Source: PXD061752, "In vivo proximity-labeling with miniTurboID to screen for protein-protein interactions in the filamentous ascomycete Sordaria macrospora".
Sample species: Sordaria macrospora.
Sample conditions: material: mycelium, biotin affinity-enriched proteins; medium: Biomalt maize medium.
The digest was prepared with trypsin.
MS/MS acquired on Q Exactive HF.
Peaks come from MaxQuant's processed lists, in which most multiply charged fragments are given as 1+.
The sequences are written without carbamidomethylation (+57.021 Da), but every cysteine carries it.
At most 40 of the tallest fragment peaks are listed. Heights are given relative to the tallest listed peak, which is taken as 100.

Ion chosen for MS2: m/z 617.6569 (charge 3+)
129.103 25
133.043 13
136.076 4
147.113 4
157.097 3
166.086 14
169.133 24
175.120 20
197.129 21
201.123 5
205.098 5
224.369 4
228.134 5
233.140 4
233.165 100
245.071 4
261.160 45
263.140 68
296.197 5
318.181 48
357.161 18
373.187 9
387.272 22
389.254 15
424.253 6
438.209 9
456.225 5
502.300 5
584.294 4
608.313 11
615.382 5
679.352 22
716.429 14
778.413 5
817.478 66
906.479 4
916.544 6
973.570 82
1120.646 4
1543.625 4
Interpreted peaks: 133.043: immonium C(cam) | 166.086: y1 | 263.140: y2 | 373.187: y3-H2O | 438.209: b4 | 608.313: b6 | 679.352: b7 | 906.479: b10
Proposed peptide: HSNVVAAVAGVCPVVQPF (strong)
Modifications: only the fixed ones | Precursor mass error: -1.1 ppm | Share of listed intensity explained: 20% | Protein: AMP-dependent synthetase/ligase domain-containing protein (SMACR_01764, A0A8S9A0U6) | Location: 291-308 | Peptide ends: one end was not made by the enzyme | Residues the ladder does not order: H1-V4, V5-A6, V8-G10, V11-Q16